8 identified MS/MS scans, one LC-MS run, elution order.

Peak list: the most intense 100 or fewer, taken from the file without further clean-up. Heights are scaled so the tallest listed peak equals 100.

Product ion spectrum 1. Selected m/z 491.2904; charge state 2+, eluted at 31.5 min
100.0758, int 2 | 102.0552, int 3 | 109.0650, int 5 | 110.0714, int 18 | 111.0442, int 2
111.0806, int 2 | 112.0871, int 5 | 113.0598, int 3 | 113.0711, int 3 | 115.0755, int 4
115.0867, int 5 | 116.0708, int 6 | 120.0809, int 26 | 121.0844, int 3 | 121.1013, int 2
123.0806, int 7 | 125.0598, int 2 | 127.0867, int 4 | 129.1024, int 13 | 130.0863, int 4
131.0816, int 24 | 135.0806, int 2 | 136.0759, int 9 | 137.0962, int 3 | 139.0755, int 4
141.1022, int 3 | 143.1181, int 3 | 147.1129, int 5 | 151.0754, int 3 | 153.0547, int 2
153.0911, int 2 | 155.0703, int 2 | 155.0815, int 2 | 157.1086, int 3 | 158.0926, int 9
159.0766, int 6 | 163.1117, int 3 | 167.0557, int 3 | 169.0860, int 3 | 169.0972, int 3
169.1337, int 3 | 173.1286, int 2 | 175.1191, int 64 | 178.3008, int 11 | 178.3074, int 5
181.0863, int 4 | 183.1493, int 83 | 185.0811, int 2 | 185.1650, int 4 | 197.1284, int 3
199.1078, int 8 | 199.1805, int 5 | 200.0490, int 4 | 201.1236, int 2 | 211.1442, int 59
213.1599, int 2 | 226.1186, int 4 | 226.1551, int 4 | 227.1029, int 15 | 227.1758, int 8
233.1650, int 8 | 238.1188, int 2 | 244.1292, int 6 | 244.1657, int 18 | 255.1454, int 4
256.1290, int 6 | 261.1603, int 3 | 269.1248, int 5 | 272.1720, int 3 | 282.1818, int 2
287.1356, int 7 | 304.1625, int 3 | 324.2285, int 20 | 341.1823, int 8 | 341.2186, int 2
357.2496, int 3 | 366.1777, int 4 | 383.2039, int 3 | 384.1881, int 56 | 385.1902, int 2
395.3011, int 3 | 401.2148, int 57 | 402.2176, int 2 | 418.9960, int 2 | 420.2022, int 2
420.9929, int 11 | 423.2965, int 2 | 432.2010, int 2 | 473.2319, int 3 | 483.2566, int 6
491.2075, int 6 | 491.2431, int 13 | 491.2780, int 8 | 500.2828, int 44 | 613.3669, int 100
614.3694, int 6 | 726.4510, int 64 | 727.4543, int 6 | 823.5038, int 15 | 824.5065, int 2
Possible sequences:
  SAPLLVPER - 99%
Marked peaks: 102.0552 (imm. E), 112.0871 (imm. R-NH3), 131.0816 (a2), 141.1022 (internal AP-CO), 157.1086 (y1-H2O), 158.0926 (y1-NH3), 159.0766 (b2), 169.0972 (internal AP), 169.1337 (internal VP-CO), 175.1191 (y1), 183.1493 (internal PL-CO), 185.1650 (internal LV-CO), 197.1284 (internal VP), 199.1078 (internal PE-CO), 199.1805 (internal LL-CO), 211.1442 (internal PL), 213.1599 (internal LV), 227.1029 (internal PE), 227.1758 (internal LL), 238.1188 (b3-H2O), 256.1290 (b3), 282.1818 (internal APL), 287.1356 (y2-NH3), 304.1625 (y2), 324.2285 (internal PLL), 383.2039 (y3-H2O), 384.1881 (y3-NH3), 385.1902 (y3-NH3 iso1), 401.2148 (y3), 402.2176 (y3 iso1), 423.2965 (internal PLLV), 483.2566 (y4-NH3), 500.2828 (y4), 613.3669 (y5), 614.3694 (y5 iso1), 726.4510 (y6), 727.4543 (y6 iso1), 823.5038 (y7), 824.5065 (y7 iso1)

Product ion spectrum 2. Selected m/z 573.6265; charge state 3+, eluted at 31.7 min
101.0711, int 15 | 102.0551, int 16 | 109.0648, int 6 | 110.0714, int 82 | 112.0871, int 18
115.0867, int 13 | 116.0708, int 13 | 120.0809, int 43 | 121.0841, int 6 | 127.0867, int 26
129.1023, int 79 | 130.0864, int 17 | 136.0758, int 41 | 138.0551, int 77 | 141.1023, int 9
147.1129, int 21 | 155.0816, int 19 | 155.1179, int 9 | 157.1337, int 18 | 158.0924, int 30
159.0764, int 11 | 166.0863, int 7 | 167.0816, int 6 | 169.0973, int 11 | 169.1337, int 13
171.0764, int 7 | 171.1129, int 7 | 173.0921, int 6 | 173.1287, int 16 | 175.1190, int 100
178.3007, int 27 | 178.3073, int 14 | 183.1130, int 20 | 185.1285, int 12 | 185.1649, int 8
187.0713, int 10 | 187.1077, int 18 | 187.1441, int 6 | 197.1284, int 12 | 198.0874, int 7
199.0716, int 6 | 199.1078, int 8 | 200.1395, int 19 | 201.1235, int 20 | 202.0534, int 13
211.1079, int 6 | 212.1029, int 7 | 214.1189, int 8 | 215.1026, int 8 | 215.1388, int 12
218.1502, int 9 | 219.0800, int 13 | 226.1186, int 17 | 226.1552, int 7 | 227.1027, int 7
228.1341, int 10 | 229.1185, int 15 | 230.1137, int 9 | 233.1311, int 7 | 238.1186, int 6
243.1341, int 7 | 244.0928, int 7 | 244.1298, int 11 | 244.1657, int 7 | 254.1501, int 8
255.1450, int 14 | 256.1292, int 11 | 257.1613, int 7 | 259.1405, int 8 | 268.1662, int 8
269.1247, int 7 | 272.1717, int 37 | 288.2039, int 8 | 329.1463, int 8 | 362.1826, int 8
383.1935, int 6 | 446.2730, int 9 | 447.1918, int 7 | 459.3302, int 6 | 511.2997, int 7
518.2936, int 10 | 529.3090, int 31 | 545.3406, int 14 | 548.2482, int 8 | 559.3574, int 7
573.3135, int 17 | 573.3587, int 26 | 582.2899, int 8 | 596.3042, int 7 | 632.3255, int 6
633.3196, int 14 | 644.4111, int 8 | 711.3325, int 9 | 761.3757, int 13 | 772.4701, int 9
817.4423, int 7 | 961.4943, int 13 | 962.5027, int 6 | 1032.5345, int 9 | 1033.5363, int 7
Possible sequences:
  AM(ox)LDVNLEENDKIAK - 90%
Marked peaks: 102.0551 (imm. E), 129.1023 (y1-H2O), 130.0864 (y1-NH3), 147.1129 (y1), 155.0816 (b2-CH4SO), 200.1395 (y2-H2O), 201.1235 (y2-NH3), 218.1502 (y2), 219.0800 (b2), 268.1662 (b3-CH4SO), 383.1935 (b4-CH4SO), 447.1918 (b4), 459.3302 (y4), 596.3042 (b6-CH4SO), 817.4423 (y7)
Another precursor seems to contribute: IASLQDEITR, charge 2, m/z 573.31; its peaks: 175.1190 (y1), 185.1285 (b2), 518.2936 (y4), 633.3196 (y5), 761.3757 (y6), 961.4943 (y8), 1032.5345 (y9)

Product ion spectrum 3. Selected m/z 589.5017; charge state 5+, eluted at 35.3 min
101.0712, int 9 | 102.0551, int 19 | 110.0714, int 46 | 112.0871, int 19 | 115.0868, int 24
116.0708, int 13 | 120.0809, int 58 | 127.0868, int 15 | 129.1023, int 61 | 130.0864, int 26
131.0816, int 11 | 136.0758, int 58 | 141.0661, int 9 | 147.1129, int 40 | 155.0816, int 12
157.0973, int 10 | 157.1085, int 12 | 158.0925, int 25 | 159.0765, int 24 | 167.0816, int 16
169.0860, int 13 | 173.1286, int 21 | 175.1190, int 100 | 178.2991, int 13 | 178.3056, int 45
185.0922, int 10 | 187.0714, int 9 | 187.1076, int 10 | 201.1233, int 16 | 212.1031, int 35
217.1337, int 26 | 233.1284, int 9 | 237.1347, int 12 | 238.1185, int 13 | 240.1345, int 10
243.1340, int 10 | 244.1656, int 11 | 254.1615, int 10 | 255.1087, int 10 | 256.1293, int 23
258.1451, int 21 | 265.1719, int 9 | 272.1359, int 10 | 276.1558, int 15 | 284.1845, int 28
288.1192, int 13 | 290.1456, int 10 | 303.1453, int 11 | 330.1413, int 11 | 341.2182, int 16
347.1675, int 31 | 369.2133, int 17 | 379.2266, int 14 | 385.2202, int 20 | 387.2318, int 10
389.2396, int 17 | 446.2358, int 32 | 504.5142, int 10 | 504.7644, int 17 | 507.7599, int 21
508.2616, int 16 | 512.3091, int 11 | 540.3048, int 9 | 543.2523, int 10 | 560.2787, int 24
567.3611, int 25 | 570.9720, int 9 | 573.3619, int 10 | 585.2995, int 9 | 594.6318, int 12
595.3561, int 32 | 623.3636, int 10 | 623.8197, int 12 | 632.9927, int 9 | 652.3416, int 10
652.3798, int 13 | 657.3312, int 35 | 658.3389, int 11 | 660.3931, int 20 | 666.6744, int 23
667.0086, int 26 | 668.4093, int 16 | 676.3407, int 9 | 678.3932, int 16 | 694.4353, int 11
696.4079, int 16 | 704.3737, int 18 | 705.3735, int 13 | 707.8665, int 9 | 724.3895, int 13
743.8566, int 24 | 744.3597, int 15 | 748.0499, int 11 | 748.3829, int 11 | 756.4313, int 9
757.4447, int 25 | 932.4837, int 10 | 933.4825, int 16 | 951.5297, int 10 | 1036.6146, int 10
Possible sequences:
  TGEYRPRPGPYPDRRPFPFPNVGDR - 90%
Marked peaks: 102.0551 (imm. E), 112.0871 (imm. R-NH3), 120.0809 (imm. F), 131.0816 (a2), 136.0758 (imm. Y), 141.0661 (b2-H2O), 157.1085 (y1-H2O), 158.0925 (y1-NH3), 159.0765 (b2), 175.1190 (y1), 272.1359 (y2-H2O), 288.1192 (b3), 290.1456 (y2), 330.1413 (y3-NH3), 347.1675 (y3), 446.2358 (y4), 507.7599 (b9++), 508.2616 (b9++ iso1), 543.2523 (y5-NH3), 560.2787 (y5), 657.3312 (y6), 658.3389 (y6 iso1), 743.8566 (b13++), 744.3597 (b13++ iso1)

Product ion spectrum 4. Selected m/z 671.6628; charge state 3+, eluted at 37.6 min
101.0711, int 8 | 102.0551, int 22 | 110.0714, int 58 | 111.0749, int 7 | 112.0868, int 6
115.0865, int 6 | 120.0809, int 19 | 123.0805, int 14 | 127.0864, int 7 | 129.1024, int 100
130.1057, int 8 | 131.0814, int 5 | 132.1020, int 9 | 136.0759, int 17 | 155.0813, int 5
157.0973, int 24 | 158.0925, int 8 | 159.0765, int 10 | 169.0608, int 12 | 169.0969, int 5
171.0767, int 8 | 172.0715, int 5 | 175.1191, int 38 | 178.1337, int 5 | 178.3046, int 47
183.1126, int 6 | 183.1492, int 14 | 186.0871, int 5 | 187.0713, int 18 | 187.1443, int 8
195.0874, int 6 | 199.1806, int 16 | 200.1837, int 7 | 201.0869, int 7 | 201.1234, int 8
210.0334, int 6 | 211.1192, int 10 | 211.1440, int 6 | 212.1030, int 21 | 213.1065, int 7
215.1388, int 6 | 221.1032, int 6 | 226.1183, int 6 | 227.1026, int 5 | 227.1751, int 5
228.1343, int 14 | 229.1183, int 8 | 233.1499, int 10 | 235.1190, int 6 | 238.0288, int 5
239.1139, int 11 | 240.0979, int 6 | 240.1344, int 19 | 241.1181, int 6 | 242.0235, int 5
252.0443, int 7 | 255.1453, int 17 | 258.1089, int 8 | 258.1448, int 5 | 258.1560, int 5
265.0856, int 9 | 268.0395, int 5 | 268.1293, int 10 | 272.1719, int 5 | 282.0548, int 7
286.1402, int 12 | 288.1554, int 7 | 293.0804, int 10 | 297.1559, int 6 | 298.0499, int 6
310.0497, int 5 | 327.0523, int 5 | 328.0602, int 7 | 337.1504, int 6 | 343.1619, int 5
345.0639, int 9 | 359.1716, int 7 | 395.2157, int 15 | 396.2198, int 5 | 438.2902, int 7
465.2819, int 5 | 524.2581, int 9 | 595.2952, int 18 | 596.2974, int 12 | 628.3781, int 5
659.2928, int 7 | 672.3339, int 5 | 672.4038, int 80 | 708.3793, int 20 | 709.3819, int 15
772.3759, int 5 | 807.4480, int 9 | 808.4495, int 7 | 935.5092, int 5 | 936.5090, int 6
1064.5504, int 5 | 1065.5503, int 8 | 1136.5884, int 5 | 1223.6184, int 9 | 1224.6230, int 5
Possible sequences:
  GVEGVEGVSAEQVIAEHM(ox)R - 90%
Marked peaks: 101.0711 (imm. Q), 102.0551 (imm. E), 110.0714 (imm. H), 111.0749 (imm. H iso1), 112.0868 (imm. R-NH3), 129.1024 (a2), 130.1057 (a2 iso1), 157.0973 (b2), 158.0925 (y1-NH3), 175.1191 (y1), 258.1448 (a3), 258.1560 (y2-CH4SO), 268.1293 (b3-H2O), 286.1402 (b3), 343.1619 (b4), 395.2157 (y3-CH4SO), 396.2198 (y3-CH4SO iso1), 524.2581 (y4-CH4SO), 595.2952 (y5-CH4SO), 596.2974 (y5-CH4SO iso1), 659.2928 (y5), 708.3793 (y6-CH4SO), 709.3819 (y6-CH4SO iso1), 772.3759 (y6), 807.4480 (y7-CH4SO), 808.4495 (y7-CH4SO iso1), 935.5092 (y8-CH4SO), 1064.5504 (y9-CH4SO)

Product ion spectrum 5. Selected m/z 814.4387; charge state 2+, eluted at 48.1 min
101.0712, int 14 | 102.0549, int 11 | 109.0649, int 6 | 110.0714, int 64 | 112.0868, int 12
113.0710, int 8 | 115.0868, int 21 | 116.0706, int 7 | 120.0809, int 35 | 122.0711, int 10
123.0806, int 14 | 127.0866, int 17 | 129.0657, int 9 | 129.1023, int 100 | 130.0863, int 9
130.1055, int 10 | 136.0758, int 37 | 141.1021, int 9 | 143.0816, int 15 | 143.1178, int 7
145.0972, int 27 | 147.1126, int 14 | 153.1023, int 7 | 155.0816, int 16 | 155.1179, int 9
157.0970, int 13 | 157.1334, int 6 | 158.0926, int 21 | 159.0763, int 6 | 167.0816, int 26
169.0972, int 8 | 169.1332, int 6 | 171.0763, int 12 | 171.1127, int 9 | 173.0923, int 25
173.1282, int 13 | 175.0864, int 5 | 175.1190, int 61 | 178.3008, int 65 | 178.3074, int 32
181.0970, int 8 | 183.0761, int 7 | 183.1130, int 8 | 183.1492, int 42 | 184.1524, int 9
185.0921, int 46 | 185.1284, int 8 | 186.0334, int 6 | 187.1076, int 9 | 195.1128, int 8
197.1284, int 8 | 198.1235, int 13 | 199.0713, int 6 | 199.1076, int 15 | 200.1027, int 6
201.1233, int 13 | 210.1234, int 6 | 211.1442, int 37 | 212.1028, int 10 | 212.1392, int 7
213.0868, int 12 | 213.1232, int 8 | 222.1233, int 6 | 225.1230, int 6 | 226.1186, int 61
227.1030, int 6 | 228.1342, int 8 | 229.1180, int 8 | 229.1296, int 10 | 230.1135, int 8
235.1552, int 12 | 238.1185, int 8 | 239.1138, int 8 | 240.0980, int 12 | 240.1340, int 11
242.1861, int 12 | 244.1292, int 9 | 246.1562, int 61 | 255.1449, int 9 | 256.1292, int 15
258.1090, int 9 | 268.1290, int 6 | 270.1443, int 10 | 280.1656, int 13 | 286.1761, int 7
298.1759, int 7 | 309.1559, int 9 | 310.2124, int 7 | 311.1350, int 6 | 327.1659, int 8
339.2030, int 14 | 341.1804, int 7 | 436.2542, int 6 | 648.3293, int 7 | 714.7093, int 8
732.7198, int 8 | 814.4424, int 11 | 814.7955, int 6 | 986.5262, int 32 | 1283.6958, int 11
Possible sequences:
  AATTPSLPQISSLDAR - 90%
Marked peaks: 101.0712 (imm. Q), 112.0868 (imm. R-NH3), 115.0868 (a2), 143.0816 (b2), 158.0926 (y1-NH3), 175.1190 (y1), 226.1186 (b3-H2O), 229.1296 (y2-NH3), 244.1292 (b3), 246.1562 (y2), 280.1656 (internal PSL-H2O), 298.1759 (internal PSL), 327.1659 (b4-H2O), 339.2030 (internal LPQ), 648.3293 (y6), 986.5262 (y9), 1283.6958 (y12)

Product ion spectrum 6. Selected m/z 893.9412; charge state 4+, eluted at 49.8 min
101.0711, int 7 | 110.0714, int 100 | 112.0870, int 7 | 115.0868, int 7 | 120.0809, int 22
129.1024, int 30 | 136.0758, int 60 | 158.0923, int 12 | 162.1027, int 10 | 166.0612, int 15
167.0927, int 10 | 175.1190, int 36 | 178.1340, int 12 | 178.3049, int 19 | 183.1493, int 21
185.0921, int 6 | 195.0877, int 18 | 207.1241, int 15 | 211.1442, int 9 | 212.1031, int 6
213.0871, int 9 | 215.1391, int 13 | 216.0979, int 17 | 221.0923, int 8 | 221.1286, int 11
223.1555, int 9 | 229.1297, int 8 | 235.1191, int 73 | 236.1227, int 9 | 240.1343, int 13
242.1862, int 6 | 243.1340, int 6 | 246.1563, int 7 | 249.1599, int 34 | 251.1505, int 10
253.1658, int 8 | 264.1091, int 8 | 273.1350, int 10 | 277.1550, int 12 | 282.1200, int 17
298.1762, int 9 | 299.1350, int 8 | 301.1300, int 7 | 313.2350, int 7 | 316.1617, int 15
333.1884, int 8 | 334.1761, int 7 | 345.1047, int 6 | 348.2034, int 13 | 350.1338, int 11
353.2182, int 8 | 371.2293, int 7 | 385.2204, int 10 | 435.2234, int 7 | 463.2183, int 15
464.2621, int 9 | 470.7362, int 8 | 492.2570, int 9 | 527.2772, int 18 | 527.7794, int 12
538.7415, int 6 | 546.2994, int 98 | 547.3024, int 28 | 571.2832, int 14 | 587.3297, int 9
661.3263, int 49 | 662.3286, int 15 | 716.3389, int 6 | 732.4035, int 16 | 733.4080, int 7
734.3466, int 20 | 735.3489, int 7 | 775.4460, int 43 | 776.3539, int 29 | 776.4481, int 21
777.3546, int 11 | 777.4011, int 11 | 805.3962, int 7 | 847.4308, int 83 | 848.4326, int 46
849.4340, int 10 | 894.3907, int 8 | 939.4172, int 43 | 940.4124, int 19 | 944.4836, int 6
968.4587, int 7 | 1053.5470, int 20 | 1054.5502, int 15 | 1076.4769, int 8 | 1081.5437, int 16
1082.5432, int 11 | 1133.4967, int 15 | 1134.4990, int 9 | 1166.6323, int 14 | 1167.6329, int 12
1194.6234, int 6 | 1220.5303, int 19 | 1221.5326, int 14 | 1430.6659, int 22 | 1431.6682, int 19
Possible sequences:
  IYGEIRDPHLKELSQTFDPLSGHYDDGGVSAR - 99%
Marked peaks: 101.0711 (imm. Q), 110.0714 (imm. H), 112.0870 (imm. R-NH3), 120.0809 (imm. F), 136.0758 (imm. Y), 158.0923 (y1-NH3), 167.0927 (internal GH-CO), 175.1190 (y1), 183.1493 (internal PL-CO), 185.0921 (internal DP-CO), 195.0877 (internal GH), 207.1241 (internal PH-CO), 211.1442 (internal PL), 213.0871 (internal DP), 215.1391 (internal EI-CO), 216.0979 (internal SQ), 221.0923 (internal YG), 223.1555 (internal HL-CO), 229.1297 (y2-NH3), 235.1191 (internal PH), 236.1227 (internal PH iso1), 242.1862 (internal LK), 243.1340 (internal EI), 246.1563 (y2), 249.1599 (a2), 251.1505 (internal HL), 264.1091 (internal SGH-H2O), 273.1350 (internal HY-CO), 277.1550 (b2), 282.1200 (internal SGH), 298.1762 (internal PLS), 301.1300 (internal HY), 316.1617 (b3-H2O), 333.1884 (y3), 334.1761 (b3), 345.1047 (internal DDGG), 348.2034 (internal PHL), 350.1338 (internal YGE), 353.2182 (internal LKE-H2O), 371.2293 (internal LKE), 385.2204 (internal IRD), 435.2234 (a4), 463.2183 (b4), 492.2570 (internal PLSGH), 538.7415 (y10++), 546.2994 (y6), 547.3024 (y6 iso1), 661.3263 (y7), 662.3286 (y7 iso1), 732.4035 (b6), 733.4080 (b6 iso1), 776.3539 (y8), 777.3546 (y8 iso1), 847.4308 (b7), 848.4326 (b7 iso1), 849.4340 (b7 iso2), 939.4172 (y9), 940.4124 (y9 iso1), 944.4836 (b8), 1053.5470 (a9), 1054.5502 (a9 iso1), 1076.4769 (y10), 1081.5437 (b9), 1082.5432 (b9 iso1), 1133.4967 (y11), 1134.4990 (y11 iso1), 1166.6323 (a10), 1167.6329 (a10 iso1), 1194.6234 (b10), 1220.5303 (y12), 1221.5326 (y12 iso1), 1430.6659 (y14), 1431.6682 (y14 iso1)

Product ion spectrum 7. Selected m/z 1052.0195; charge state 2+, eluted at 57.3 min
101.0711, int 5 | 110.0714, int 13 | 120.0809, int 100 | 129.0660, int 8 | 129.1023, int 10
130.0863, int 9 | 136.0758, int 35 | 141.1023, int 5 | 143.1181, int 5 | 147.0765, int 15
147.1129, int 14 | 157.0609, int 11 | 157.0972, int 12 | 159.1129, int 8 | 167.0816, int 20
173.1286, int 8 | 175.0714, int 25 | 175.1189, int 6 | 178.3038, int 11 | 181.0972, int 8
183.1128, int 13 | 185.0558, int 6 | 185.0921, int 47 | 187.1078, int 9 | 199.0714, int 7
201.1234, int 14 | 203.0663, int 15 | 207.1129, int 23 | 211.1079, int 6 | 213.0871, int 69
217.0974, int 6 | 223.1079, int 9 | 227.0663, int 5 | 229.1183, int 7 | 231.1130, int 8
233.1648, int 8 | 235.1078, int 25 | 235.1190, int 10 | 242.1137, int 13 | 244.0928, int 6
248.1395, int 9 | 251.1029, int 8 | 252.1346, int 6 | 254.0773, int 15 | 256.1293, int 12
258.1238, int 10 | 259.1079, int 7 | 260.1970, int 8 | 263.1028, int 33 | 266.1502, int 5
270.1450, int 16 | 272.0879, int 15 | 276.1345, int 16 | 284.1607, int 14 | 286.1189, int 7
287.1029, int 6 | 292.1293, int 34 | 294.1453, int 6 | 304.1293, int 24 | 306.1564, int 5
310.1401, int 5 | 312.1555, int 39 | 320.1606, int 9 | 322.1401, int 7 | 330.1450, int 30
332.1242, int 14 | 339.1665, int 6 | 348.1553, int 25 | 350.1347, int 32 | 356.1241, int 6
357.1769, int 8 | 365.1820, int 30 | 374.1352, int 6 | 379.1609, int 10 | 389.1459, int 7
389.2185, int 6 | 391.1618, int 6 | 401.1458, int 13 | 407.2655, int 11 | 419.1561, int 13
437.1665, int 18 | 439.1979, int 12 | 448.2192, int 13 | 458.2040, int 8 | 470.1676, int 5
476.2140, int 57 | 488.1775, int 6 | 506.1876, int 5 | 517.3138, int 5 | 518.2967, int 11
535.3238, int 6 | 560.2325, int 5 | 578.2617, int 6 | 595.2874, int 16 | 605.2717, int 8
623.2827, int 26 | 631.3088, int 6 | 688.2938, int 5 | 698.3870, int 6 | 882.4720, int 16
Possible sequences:
  SSFDSSVTVPDVPSYQFIK - 99%
Marked peaks: 101.0711 (imm. Q), 120.0809 (imm. F), 129.1023 (y1-H2O), 130.0863 (y1-NH3), 136.0758 (imm. Y), 147.0765 (a2), 147.1129 (y1), 157.0609 (b2-H2O), 175.0714 (b2), 260.1970 (y2), 266.1502 (internal VPS-H2O), 284.1607 (internal VPS), 294.1453 (a3), 304.1293 (b3-H2O), 312.1555 (internal VPD), 322.1401 (b3), 330.1450 (internal PSY-H2O), 332.1242 (internal SFD-H2O), 348.1553 (internal PSY), 350.1347 (internal SFD), 379.1609 (internal SYQ), 389.2185 (internal QFI), 407.2655 (y3), 419.1561 (b4-H2O), 437.1665 (b4), 439.1979 (internal YQF), 476.2140 (internal PSYQ), 506.1876 (b5-H2O), 517.3138 (y4-H2O), 518.2967 (y4-NH3), 535.3238 (y4), 623.2827 (internal PSYQF), 698.3870 (y5), 882.4720 (y7)

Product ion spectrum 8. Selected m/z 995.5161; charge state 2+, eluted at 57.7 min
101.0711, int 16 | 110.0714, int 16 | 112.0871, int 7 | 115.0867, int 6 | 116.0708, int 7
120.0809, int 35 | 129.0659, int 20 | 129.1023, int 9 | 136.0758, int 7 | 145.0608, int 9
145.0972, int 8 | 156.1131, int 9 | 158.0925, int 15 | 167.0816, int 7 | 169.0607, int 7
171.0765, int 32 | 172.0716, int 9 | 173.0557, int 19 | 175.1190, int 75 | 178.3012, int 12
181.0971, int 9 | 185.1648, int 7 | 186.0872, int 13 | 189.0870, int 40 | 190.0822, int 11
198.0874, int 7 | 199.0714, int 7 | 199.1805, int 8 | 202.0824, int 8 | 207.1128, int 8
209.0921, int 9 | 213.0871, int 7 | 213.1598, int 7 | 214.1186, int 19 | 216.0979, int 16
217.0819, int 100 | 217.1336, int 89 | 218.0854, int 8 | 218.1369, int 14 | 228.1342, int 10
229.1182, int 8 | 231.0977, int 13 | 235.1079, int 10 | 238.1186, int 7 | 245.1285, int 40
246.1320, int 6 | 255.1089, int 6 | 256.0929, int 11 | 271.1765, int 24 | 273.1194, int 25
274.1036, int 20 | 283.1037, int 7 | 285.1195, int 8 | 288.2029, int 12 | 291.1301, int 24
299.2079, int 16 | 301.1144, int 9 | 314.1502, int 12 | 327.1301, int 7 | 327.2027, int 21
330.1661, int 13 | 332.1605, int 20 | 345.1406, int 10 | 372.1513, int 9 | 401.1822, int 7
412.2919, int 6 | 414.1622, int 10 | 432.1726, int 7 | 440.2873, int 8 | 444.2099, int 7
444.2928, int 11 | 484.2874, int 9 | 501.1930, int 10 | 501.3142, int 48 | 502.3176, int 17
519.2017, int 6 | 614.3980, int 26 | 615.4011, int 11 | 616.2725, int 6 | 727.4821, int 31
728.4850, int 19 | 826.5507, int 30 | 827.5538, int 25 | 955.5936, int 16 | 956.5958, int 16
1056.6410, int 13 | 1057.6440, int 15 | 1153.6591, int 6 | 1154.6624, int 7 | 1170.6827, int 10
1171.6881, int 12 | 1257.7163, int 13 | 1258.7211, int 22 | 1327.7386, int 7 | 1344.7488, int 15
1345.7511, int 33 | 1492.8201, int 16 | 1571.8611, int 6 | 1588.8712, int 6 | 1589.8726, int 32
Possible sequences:
  TDGQPFSSNTEVLIGGVLR - 99%
Marked peaks: 101.0711 (imm. Q), 112.0871 (imm. R-NH3), 120.0809 (imm. F), 158.0925 (y1-NH3), 175.1190 (y1), 189.0870 (a2), 199.0714 (b2-H2O), 214.1186 (internal GGV), 217.0819 (b2), 218.0854 (b2 iso1), 228.1342 (internal IGG), 256.0929 (b3-H2O), 271.1765 (y2-NH3), 274.1036 (b3), 288.2029 (y2), 301.1144 (internal DGQ), 314.1502 (internal PFS-H2O), 327.1301 (internal NTE-H2O), 327.2027 (internal IGGV), 330.1661 (internal TEV), 332.1605 (internal PFS), 345.1406 (internal NTE), 432.1726 (internal SNTE), 444.2099 (internal NTEV), 444.2928 (y4), 484.2874 (y5-NH3), 501.3142 (y5), 502.3176 (y5 iso1), 614.3980 (y6), 615.4011 (y6 iso1), 727.4821 (y7), 728.4850 (y7 iso1), 826.5507 (y8), 827.5538 (y8 iso1), 955.5936 (y9), 956.5958 (y9 iso1), 1056.6410 (y10), 1057.6440 (y10 iso1), 1153.6591 (y11-NH3), 1154.6624 (y11-NH3 iso1), 1170.6827 (y11), 1171.6881 (y11 iso1), 1257.7163 (y12), 1344.7488 (y13), 1588.8712 (y15)

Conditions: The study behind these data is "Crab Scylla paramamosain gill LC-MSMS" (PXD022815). Sample from Scylla paramamosain. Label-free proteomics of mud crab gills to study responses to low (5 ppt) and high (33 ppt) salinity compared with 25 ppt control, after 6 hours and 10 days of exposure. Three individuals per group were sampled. Protease for the digest: trypsin. Instrument: Orbitrap Fusion Lumos; fragmentation: HCD.